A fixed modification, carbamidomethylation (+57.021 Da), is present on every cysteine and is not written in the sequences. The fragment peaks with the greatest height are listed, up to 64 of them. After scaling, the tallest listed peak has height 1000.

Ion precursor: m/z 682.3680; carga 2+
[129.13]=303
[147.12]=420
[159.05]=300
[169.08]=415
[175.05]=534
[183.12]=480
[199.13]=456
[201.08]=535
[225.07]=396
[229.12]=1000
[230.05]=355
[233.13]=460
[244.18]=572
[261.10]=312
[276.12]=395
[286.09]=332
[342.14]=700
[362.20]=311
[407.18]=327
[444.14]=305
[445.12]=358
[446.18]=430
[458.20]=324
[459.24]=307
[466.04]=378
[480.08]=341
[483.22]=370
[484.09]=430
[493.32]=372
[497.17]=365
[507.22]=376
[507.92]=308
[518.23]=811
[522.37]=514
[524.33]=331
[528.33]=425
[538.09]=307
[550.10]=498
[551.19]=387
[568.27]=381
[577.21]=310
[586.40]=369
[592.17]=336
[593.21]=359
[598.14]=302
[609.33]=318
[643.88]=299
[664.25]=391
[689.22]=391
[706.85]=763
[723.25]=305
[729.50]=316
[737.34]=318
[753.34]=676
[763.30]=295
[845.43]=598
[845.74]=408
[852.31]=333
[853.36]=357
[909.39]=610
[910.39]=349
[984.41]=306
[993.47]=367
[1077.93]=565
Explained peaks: 229.12 [b2+], 342.14 [b3+], 753.34 [y6+], 909.39 [y8+], 244.18 [y2+], 201.08 [a2+], 147.12 [y1+], 568.27 [y10++], 910.39 [y8+ isotope], 852.31 [y7+], 407.18 [y3+], 129.13 [y1-H2O+]
Interpretation: IDILGVAM[Oxidation]QYPK
Reliability: 99%
Elemental formula: C62H102N14O18S; Precursor error: -0.2 ppm; Matched intensity: 23%; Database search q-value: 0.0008; Source protein: GCN5-related N-acetyltransferase (Tery_3397, Q10Z26); Position in protein: 286-297; Residues whose order the peaks leave open: I1-D2, A7-Q9

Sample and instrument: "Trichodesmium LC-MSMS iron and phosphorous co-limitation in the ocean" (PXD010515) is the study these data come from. The biological material was derived from Trichodesmium erythraeum IMS101. Sample conditions: strain: IMS101. Proteolytic enzyme: trypsin. Instrument used: Orbitrap Fusion. Fragment masses are of low resolution, good to about 0.5 m/z.